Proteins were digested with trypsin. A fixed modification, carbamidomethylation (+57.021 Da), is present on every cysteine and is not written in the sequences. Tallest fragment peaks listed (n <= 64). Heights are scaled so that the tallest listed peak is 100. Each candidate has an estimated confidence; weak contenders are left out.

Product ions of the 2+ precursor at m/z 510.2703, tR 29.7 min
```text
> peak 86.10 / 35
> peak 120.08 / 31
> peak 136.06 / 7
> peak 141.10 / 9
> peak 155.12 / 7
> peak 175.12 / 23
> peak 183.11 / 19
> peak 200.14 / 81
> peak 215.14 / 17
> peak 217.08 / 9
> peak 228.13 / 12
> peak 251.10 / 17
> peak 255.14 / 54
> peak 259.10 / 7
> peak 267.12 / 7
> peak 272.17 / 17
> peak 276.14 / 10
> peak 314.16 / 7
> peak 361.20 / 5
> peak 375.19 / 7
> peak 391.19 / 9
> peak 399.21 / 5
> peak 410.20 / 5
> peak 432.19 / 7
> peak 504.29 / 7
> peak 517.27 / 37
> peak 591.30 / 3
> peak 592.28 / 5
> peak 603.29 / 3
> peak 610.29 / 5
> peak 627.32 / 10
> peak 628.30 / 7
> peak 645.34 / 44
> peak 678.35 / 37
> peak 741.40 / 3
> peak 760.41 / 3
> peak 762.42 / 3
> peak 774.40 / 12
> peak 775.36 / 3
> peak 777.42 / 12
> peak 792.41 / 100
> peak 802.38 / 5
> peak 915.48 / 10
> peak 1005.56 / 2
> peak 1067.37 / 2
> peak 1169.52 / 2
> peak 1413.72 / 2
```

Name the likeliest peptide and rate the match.
- NIFQSSAPR	0.99

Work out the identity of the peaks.
- 792.41: y7
- 200.14: a2
- 255.14: y2-17
- 645.34: y6
- 517.27: y5
- 86.10: Imm-L/I
- 120.08: Imm-F
- 175.12: y1
- 272.17: y2
- 228.13: b2
- 774.40: y7-18
- 627.32: y6-18
- 314.16: y6-18^2+
- 375.19: b3
- 628.30: y6-17
- 775.36: y7-17

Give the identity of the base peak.
The ion observed at m/z 792.41 is y7. It represents the last 7 residues (FQSSAPR), charge 1+.

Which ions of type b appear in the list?
b2 and b3.

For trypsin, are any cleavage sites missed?
No missed sites.

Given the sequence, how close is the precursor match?
Error +6.3 ppm vs. calculated m/z 510.2671.